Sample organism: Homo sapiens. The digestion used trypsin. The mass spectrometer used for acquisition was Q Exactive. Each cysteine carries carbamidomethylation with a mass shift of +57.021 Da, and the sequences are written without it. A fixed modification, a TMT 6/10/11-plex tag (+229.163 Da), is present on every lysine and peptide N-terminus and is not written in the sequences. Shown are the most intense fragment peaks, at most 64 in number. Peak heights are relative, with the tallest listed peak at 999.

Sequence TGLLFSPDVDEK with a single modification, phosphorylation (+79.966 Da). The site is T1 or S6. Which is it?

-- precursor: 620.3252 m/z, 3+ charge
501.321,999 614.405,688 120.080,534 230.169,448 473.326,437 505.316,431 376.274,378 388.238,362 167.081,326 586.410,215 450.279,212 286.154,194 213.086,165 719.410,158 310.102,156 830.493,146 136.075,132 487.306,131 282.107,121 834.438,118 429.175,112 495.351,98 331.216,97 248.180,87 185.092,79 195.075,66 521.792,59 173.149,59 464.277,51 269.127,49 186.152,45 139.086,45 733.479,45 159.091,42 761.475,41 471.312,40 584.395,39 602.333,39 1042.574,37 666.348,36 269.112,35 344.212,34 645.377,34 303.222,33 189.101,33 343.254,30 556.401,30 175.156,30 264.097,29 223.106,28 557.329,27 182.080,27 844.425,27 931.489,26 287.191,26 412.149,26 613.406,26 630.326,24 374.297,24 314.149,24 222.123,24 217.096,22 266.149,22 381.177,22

The modification must be on S6, not on T1, to fit b2 at 388.238, b3 at 501.321 and b4 at 614.405. TGLLFS[Phospho]PDVDEK, modified at S6.

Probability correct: 0.99
Labelled peaks:
376.274,y1 +K
505.316,y2 +E
719.410,y4 +VD
834.438,y5 +D
931.489,y6 +P
331.216,b1 +T
388.238,b2 +G
501.321,b3 +L
614.405,b4 +L
761.475,b5 +F
487.306,y2-H2O
602.333,y3-H2O
830.493,b6-H3PO4
1042.574,b8-H3PO4
303.222,a1
473.326,a3
586.410,a4
733.479,a5
185.092,internal PD-CO
213.086,internal PD
120.080,imm F
230.169,intact tag